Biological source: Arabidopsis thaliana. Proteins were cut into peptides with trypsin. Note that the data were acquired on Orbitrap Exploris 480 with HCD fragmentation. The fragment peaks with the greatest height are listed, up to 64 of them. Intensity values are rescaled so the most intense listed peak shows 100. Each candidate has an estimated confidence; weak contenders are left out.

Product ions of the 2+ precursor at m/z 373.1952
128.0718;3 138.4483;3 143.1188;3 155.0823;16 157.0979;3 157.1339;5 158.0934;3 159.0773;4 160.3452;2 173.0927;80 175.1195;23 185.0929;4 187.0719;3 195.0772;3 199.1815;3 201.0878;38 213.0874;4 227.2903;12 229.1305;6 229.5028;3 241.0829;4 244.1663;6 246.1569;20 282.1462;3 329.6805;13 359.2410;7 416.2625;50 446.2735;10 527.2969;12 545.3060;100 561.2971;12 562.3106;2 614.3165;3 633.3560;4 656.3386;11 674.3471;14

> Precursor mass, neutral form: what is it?
744.376 Da, which is the difference m/z − 1.00728 multiplied by 2.

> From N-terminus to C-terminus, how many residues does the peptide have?
A total of 7 residues.

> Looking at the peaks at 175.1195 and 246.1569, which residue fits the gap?
The spacing of 71.0374 matches alanine (A), whose residue mass is 71.0371.

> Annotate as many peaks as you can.
mz,ion
158.0934,y1-17
159.0773,int EG-28
173.0927,a2
175.1195,y1
187.0719,int EG
201.0878,b2
229.1305,y2-17
246.1569,y2
359.2410,y3
416.2625,y4
527.2969,y5-18
545.3060,y5
656.3386,y6-18
674.3471,y6

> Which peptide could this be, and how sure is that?
AEEGIAR
Match confidence: high, 99%

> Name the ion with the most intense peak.
The annotation at m/z 545.3060 is y5, which stands for the last 5 residues (EGIAR), charge 1+.

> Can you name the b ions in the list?
b2.

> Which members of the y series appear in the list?
y1, y2, y3, y4, y5 and y6.

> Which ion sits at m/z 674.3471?
m/z 674.3471 corresponds to y6, i.e. the last 6 residues (EEGIAR), charge 1+.